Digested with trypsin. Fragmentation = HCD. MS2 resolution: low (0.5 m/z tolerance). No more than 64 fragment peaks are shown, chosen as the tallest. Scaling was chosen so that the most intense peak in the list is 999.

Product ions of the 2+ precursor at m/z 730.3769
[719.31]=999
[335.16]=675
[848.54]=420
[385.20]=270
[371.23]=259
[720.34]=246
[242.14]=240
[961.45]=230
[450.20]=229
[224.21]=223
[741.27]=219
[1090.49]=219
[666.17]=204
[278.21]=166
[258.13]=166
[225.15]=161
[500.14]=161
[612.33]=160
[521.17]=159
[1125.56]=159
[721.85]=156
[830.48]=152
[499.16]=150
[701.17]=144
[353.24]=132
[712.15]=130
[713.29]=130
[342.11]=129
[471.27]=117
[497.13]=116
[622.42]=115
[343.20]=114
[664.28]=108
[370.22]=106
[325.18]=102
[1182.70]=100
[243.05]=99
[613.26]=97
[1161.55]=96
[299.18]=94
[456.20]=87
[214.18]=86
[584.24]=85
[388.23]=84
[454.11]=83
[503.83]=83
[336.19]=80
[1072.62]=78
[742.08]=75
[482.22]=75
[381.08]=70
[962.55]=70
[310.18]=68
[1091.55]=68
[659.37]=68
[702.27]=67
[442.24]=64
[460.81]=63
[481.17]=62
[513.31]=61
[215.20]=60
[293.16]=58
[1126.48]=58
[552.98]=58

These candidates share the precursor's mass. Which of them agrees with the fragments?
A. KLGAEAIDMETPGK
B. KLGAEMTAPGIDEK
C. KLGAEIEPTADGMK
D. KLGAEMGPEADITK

Option C.

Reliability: secure, 99%
Ions assigned: 278.21 [y2+]; 335.16 [y3+]; 450.20 [y4+]; 521.17 [y5+]; 622.42 [y6+]; 719.31 [y7+]; 848.54 [y8+]; 961.45 [y9+]; 1090.49 [y10+]; 1161.55 [y11+]; 242.14 [b2+]; 299.18 [b3+]; 370.22 [b4+]; 499.16 [b5+]; 612.33 [b6+]; 741.27 [b7+]; 371.23 [b7++]; 1125.56 [b11+]; 1182.70 [b12+]; 1072.62 [y10-H2O+]; 224.21 [b2-H2O+]; 353.24 [b4-NH3+]; 482.22 [b5-NH3+]; 214.18 [a2+]; 471.27 [a5+]; 720.34 [y7+ 13C]; 742.08 [b7+ 13C]; 962.55 [y9+ 13C]; 1091.55 [y10+ 13C]; 1126.48 [b11+ 13C]